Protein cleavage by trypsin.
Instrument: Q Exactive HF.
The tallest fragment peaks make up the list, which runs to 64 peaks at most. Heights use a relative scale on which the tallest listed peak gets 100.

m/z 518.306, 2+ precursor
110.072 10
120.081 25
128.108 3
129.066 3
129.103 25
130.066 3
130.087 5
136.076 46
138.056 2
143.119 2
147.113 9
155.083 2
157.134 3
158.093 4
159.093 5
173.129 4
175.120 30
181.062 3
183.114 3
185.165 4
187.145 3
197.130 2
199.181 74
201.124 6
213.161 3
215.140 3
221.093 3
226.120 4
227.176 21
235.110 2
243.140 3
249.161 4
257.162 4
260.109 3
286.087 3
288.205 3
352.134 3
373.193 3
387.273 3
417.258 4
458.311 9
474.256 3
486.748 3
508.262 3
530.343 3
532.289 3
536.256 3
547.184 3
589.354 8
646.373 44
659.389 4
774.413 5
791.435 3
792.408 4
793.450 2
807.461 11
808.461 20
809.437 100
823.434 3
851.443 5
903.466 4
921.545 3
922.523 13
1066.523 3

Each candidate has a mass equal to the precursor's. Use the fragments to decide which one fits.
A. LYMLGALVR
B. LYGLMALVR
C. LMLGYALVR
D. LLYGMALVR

D
Tally of matched b and y ions: 4 for A, 5 for B, 4 for C and 8 for D.

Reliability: confident, 99%
Peak annotations: imm Y at 136.076 | y1-NH3 at 158.093 | y1 at 175.120 | int LV-CO at 185.165 | a2 at 199.181 | int LV at 213.161 | int YG at 221.093 | b2 at 227.176 | y2-NH3 at 257.162 | int GMA at 260.109 | int YGM at 352.134 | int GMAL at 373.193 | y3 at 387.273 | y4 at 458.311 | y5 at 589.354 | y6 at 646.373 | y7-NH3 at 792.408 | y7 at 809.437 | y8 at 922.523